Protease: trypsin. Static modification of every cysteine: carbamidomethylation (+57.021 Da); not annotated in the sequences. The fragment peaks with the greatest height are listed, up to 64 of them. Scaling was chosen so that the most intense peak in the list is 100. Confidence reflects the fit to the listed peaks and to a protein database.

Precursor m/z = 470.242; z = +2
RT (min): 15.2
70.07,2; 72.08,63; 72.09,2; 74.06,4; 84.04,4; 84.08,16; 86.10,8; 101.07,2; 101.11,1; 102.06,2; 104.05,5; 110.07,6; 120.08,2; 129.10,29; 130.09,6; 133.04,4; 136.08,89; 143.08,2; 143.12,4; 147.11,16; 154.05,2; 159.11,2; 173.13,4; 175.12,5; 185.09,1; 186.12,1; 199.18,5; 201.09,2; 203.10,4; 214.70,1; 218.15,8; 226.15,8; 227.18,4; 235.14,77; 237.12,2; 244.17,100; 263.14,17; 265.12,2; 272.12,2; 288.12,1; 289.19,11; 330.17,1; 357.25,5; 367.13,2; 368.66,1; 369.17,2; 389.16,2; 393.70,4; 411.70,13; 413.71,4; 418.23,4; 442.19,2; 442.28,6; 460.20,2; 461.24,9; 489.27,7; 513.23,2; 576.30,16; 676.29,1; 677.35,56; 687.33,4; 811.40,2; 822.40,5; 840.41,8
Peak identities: 136.08 is imm Y, 235.14 is a2, 72.08 is imm V, 677.35 is y7, 129.10 is y1-H2O, 263.14 is b2, 576.30 is y6, 147.11 is y1, 84.08 is imm K-NH3, 411.70 is y8-H2O²⁺, 289.19 is y3, 461.24 is precursor-H2O²⁺, 218.15 is y2, 840.41 is y8, 489.27 is y5, 130.09 is y1-NH3, 822.40 is y8-H2O, 418.23 is y4, 84.04 is imm E-H2O, 74.06 is imm T, 265.12 is internal YT, 272.12 is internal AEA, 201.09 is internal AE, 102.06 is imm E, 237.12 is internal YT-CO, 143.08 is internal AA, 389.16 is internal TSAE, 101.11 is imm K, 288.12 is internal SAE, 330.17 is y7-H2O²⁺
Call: VYTSAEAAK 99%
Modified residues: none | Calculated monoisotopic mass: 938.4709 Da | Cleavages seen: 8 of 8 | Observed mass: 938.469 Da | Specificity: one end was not made by the enzyme | Order not shown by the fragments: none